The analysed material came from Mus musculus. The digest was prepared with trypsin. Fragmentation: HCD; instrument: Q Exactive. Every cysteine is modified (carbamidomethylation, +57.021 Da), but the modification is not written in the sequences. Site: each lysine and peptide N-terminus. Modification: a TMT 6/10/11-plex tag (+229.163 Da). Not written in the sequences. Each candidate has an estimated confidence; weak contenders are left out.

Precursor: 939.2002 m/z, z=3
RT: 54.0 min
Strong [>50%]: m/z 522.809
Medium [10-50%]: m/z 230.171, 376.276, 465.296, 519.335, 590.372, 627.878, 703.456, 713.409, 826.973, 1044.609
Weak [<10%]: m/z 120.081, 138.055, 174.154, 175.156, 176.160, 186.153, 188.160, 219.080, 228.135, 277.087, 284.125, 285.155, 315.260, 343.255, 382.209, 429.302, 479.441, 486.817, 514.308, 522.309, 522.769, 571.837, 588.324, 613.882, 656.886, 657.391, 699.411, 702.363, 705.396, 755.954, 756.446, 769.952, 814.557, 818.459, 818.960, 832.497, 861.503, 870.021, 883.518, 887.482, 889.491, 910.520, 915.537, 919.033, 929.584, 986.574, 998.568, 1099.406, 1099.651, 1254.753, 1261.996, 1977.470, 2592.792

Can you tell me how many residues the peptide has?
A total of 19 residues.

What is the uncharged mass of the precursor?
A neutral mass of 2814.579 Da follows from (m/z − 1.00728) × 3.

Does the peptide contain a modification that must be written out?
Yes. Mods: oxidation on M14 and methylation on E18.

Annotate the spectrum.
y1 +K	376.276
y2 +E(+14.02)	519.335
y3 +A	590.372
y4 +I	703.456
y5 +E	832.497
b1 +L	343.255
b3 +NK	814.557
b4 +D	929.584
b4^2+	465.296
b5 +D	1044.609
b5^2+	522.809
b7 +PI	1254.753
b7^2+	627.878
b9^2+ +GN	713.409
b10^2+ +I	769.952
b11^2+ +N	826.973
b12^2+ +L	883.518
b13^2+ +A	919.033
y6-64	915.537
y7-64	986.574
y8-64	1099.651
b11-17^2+	818.459
b13-17^2+	910.520
a1	315.260
a2	429.302
int AM(+15.99)	219.080
int NI	228.135
int M(+15.99)E	277.087
int IGN	285.155
int PIGN	382.209
int KDD	588.324
int NKDD	702.363
intact tag	230.171
b11-17^2+ M+1	818.960

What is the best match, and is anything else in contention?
{"LNKDDPIGNINLAM(+15.99)EIAE(+14.02)K": "90%"}